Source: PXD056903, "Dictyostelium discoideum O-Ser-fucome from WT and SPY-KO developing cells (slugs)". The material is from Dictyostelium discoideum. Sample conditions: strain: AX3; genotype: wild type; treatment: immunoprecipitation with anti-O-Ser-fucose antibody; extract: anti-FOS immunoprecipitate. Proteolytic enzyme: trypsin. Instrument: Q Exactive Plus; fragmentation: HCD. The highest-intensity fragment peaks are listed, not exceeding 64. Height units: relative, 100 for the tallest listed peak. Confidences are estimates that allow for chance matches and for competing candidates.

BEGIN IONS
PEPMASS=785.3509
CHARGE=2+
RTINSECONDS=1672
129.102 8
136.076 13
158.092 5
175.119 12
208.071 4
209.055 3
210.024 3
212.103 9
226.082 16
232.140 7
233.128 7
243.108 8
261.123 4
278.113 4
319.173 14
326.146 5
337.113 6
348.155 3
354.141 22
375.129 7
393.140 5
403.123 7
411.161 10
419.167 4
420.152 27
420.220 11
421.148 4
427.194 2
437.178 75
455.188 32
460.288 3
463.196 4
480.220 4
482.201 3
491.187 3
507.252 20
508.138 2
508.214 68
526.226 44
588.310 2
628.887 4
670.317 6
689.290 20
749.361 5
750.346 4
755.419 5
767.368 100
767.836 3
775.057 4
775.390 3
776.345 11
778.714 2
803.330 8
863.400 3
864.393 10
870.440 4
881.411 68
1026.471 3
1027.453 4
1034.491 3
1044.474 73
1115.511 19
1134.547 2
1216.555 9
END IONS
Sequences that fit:
- [Gln->pyro-Glu]-QNQTAYNPYSTSGR 99%
Mods: cyclisation to pyroglutamate on the N-terminus
Chemical formula: C66H96N20O25
Calculated monoisotopic mass: 1568.6855 Da
Precursor error: +1.1 ppm
Share of listed intensity explained: 84%
Cleavages seen: 12 of 13
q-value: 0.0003
Residues whose order the peaks leave open: Q1-N2
Peak labels: imm(Y) at 136.08, y1-NH3 at 158.09, y1 at 175.12, b2-H2O at 208.07, b2-NH3 at 209.06, int NP at 212.10, b2 at 226.08, y2 at 232.14, int PY-CO at 233.13, int NQ at 243.11, int PY at 261.12, int YN at 278.11, y3 at 319.17, a3 at 326.15, b3-NH3 at 337.11, int PYS at 348.16, b3 at 354.14, y4 at 420.22, a4 at 427.19, b4-H2O at 437.18, b4 at 455.19, y5 at 507.25, b5-H2O at 508.21, b5 at 526.23, y6 at 670.32, b6 at 689.29, y7-H2O at 749.36, y7-NH3 at 750.35, y7 at 767.37, p-H2O²⁺ at 776.35, b7 at 803.33, y8-H2O at 863.40, y8 at 881.41, y9-H2O at 1026.47, y9-NH3 at 1027.45, y9 at 1044.47, y10 at 1115.51, y11 at 1216.56